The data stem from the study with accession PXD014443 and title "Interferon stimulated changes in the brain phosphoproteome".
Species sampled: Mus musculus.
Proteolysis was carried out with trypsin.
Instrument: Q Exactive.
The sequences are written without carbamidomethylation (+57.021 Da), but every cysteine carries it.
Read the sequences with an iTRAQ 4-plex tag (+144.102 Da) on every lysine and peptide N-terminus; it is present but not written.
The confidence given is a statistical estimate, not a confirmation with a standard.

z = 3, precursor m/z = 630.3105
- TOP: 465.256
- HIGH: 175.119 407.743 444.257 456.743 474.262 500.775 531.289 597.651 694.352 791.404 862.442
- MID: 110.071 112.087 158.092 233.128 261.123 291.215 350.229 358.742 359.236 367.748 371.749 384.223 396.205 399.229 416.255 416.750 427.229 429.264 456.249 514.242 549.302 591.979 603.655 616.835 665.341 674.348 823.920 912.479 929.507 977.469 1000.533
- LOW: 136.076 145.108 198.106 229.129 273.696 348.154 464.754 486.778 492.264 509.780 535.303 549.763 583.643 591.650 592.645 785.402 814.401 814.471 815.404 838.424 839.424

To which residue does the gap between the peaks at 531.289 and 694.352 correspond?
Spacing 163.063 -> tyrosine (Y), residue mass 163.063.

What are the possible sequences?
- RKGS(ph)DDAPYSPTAR (99%)

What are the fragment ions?
b6-H3PO4++	465.256
b5-H3PO4++	407.743
y7+	791.404
y1+	175.119
y8+	862.442
y5+	531.289
y6+	694.352
precursor-H3PO4+++	597.651
y4+	444.257
b7-H3PO4++	500.775
b6-H3PO4+	929.507
b4-H3PO4++	350.229
y4-NH3+	427.229
y9+	977.469
PY-CO internal	233.128
y1-NH3+	158.092
immonium R-NH3	112.087
y7++	396.205
b8-H3PO4++	549.302
PY internal	261.123
b7-H3PO4+	1000.533
b10-H3PO4++	674.348
b6++	514.242
b5-H3PO4+	814.471
PYS internal	348.154
immonium Y	136.076
b7++	549.763
y2-NH3+	229.129
cleaved tag	145.108

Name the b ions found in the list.
b6 and b7.

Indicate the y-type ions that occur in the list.
y1, y4, y5, y6, y7, y8 and y9.

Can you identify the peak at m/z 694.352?
m/z 694.352 is assigned as y6+, that is, the last 6 residues (YSPTAR), charge 1+.